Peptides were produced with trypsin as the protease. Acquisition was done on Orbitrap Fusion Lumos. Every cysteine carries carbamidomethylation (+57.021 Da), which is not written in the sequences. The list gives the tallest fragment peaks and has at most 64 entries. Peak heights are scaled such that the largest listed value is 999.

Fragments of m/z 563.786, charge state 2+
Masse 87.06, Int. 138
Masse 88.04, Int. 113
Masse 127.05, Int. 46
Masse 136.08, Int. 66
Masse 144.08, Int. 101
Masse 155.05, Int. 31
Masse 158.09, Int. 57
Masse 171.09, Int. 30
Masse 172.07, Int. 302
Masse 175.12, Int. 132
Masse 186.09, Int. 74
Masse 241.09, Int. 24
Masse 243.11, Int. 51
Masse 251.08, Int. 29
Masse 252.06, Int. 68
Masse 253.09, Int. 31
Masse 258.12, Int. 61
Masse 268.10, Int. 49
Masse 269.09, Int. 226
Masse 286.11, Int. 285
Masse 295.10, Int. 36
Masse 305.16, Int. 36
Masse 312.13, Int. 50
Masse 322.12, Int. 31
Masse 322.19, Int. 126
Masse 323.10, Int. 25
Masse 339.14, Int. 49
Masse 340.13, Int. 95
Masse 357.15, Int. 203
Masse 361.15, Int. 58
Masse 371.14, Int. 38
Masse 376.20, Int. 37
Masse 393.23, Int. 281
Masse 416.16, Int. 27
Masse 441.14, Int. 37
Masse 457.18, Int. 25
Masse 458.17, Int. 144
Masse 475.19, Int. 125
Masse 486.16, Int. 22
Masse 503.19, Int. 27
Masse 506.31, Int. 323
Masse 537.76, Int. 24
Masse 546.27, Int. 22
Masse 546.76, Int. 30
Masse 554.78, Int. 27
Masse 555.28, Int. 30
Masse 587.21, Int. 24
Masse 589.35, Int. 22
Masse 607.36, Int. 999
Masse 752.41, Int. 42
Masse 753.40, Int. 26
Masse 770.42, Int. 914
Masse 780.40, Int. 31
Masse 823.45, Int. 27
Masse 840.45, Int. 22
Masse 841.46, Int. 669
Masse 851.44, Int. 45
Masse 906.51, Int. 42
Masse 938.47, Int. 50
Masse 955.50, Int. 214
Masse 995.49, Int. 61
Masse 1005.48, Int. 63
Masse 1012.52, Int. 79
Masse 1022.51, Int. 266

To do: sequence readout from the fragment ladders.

The precursor ion at m/z 563.786 carries charge 2+, so its neutral mass is 1125.557 Da.

y ladder, read from the C-terminal end, beginning with water plus a proton (19.018):
y1 175.12: +156.10 = R
y2 322.19: +147.07 = F
y3 393.23: +71.04 = A
y4 506.31: +113.08 = L/I
y5 607.36: +101.05 = T
y6 770.42: +163.06 = Y
y7 841.46: +71.04 = A
y8 955.50: +114.04 = N
y9 1012.52: +57.02 = G
Remaining mass between the last y ion and MH+: 114.04 = N

b ladder, starting at 1.007 for a proton, read from the N-terminus:
b2 172.07: +171.06 = maybe G + N; order not shown
b3 286.11: +114.04 = N
b4 357.15: +71.04 = A

The peptide in the match is NGNAYTLAFR, at 1125.557 Da by calculation. Telling L from I takes more than these masses.

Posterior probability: 99%
Annotated peaks: 87.06 [a1] | 136.08 [immonium Y] | 144.08 [a2] | 155.05 [b2-NH3] | 158.09 [y1-NH3] | 172.07 [b2] | 175.12 [y1] | 186.09 [internal-NA] | 243.11 [internal-GNA] | 258.12 [a3] | 268.10 [b3-H2O] | 269.09 [b3-NH3] | 286.11 [b3] | 305.16 [y2-NH3] | 322.19 [y2] | 339.14 [b4-H2O] | 340.13 [b4-NH3] | 357.15 [b4] | 376.20 [y3-NH3] | 393.23 [y3] | 503.19 [b5-NH3] | 506.31 [y4] | 554.78 [parent-H2O^2] | 555.28 [parent-NH3^2] | 589.35 [y5-H2O] | 607.36 [y5] | 752.41 [y6-H2O] | 770.42 [y6] | 823.45 [y7-H2O] | 841.46 [y7] | 938.47 [y8-NH3] | 955.50 [y8] | 995.49 [y9-NH3] | 1012.52 [y9]